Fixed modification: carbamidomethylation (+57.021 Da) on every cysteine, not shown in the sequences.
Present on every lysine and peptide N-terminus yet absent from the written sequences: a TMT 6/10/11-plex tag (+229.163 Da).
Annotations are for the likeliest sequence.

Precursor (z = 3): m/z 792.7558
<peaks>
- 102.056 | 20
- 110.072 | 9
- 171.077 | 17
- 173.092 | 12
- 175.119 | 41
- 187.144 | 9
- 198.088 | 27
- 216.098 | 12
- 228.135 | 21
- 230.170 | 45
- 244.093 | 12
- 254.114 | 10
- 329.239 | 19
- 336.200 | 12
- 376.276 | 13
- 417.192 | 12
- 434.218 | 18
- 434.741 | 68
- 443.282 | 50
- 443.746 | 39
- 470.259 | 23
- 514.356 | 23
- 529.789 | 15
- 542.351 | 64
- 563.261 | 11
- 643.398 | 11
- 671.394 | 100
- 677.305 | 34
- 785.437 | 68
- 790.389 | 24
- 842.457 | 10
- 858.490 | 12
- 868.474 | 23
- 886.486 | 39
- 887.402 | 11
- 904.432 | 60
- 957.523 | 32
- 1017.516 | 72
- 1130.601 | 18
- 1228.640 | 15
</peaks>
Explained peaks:
m/z 175.12: y(1)
m/z 434.22: y(3)
m/z 563.26: y(4)
m/z 677.31: y(5)
m/z 790.39: y(6)
m/z 904.43: y(7)
m/z 1017.52: y(8)
m/z 1130.60: y(9)
m/z 329.24: b(1)
m/z 443.28: b(2)
m/z 542.35: b(3)
m/z 671.39: b(4)
m/z 785.44: b(5)
m/z 886.49: b(6)
m/z 957.52: b(7)
m/z 417.19: y(3)-NH3
m/z 887.40: y(7)-NH3
m/z 868.47: b(6)-H2O
m/z 1228.64: b(10)-H2O
m/z 514.36: a(3)
m/z 643.40: a(4)
m/z 858.49: a(6)
m/z 173.09: internal TA
m/z 198.09: internal NT-H2O
m/z 216.10: internal NT
m/z 228.14: internal LN
m/z 244.09: internal EN
m/z 102.06: imm(E)
m/z 230.17: cleaved tag
Candidate sequences:
#1 VNVENTATSTILNINECVR, probability 0.99
Monoisotopic mass: 2375.2318 Da
Precursor mass error: +5.8 ppm
Matched intensity: 80%
Bond coverage: 15 of 18
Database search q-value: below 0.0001
Protein's organism: Mus musculus

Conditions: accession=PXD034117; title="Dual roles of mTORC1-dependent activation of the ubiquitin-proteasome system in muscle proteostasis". Taxonomy: Mus musculus. The proteins had been digested by trypsin. Run on Q Exactive HF.